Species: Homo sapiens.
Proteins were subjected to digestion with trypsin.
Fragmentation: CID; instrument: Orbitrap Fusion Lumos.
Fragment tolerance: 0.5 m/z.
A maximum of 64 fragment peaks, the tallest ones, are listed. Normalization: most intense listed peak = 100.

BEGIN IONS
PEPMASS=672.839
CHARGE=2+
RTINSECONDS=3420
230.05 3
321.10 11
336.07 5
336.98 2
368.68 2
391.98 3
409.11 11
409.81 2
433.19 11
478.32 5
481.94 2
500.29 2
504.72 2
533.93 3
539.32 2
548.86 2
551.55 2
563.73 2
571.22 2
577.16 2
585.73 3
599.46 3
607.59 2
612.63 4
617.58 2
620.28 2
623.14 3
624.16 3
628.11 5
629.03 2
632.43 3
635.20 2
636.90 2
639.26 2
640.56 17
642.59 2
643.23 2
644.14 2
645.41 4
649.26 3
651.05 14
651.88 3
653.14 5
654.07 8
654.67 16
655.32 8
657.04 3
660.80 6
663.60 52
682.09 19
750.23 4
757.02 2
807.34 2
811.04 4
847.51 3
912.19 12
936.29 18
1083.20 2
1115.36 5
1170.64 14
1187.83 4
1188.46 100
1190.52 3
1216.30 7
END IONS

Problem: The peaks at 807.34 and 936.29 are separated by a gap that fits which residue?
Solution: A residue mass of 129.04, that of glutamate (E), matches the observed gap of 128.95.

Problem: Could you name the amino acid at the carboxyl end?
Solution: Arginine, R.

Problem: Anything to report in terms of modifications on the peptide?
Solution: Yes. Mods: a TMTpro tag on the N-terminus.

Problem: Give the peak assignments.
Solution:
- y3, 409.11
- y6, 682.09
- y8, 912.19
- b1, 433.19
- b4, 750.23
- b5, 807.34
- b6, 936.29
- b8, 1170.64
- y3-NH3, 391.98
- b3-H2O, 645.41
- precursor-H2O^2, 663.60

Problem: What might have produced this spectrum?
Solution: (tmtpro)-QTESGEFSR - 0.99

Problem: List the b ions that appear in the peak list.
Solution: b1, b4, b5, b6 and b8.